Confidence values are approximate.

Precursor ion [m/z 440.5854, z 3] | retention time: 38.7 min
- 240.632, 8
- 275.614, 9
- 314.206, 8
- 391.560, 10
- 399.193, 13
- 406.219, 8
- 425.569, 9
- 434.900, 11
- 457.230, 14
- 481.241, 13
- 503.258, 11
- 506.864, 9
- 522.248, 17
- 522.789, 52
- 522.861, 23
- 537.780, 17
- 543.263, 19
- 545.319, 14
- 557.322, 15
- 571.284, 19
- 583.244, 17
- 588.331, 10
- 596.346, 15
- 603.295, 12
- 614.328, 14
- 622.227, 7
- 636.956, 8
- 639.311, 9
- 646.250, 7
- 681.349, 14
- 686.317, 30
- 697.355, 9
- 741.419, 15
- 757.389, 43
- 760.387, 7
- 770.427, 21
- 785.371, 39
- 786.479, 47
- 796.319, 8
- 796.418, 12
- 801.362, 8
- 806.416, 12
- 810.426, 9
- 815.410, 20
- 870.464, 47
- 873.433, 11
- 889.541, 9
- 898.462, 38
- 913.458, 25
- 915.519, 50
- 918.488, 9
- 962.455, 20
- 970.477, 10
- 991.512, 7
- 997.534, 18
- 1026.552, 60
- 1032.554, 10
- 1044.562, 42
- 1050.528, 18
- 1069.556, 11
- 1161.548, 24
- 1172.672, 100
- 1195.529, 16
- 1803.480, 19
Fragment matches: y10+++ at 391.560, p-NH3+++ at 434.900, b8++ at 481.241, y9++ at 522.789, y7 at 786.479, y8 at 915.519, y9-H2O at 1026.552, y9 at 1044.562, y10 at 1172.672
Best hit: FKEEGVRDVLK [99%]
Mods: none
Mass error: +7.5 ppm
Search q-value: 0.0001
Protein match: Isoleucine--tRNA ligase, cytoplasmic (IARS1, P41252)
Protein positions: 640-650
Precursor neutral mass: 1318.734 Da
Order not fixed by the main ion series: G5-D8, V9-K11

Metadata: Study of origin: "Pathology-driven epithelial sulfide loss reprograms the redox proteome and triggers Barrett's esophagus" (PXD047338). The sample is from Homo sapiens. Sample details: material: esophageal biopsy. Enzymatic digestion was performed using trypsin. These spectra were measured on timsTOF Pro 2.